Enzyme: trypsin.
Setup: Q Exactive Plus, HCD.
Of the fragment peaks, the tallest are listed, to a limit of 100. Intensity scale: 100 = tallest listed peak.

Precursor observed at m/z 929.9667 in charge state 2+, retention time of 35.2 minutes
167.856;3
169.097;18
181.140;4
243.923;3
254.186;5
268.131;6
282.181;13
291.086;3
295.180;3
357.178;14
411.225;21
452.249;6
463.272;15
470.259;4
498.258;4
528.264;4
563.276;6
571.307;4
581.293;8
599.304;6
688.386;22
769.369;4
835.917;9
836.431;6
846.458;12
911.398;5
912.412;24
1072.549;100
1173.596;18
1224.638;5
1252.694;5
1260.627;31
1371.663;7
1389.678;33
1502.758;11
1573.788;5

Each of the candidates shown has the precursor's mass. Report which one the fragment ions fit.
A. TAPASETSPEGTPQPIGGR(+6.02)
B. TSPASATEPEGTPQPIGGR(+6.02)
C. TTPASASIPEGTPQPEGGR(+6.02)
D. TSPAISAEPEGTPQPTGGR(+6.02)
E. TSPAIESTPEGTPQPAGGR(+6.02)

Choose E, TSPAIESTPEGTPQPAGGR(+6.02).

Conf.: high, 99%
Fragment assignments: internal-PA (169.10); y1 (181.14); b3-H2O (268.13); internal-PAI (282.18); y3 (295.18); b4 (357.18); internal-PAIE (411.23); b5-H2O (452.25); y5 (463.27); b5 (470.26); internal-PAIES (498.26); y11-NH3²⁺ (528.26); a6 (571.31); b6-H2O (581.29); b6 (599.30); y7 (688.39); b8-H2O (769.37); y17²⁺ (835.92); y9 (846.46); y11 (1072.55); y12 (1173.60); y13 (1260.63); y14-H2O (1371.66); y14 (1389.68); y15 (1502.76); y16 (1573.79)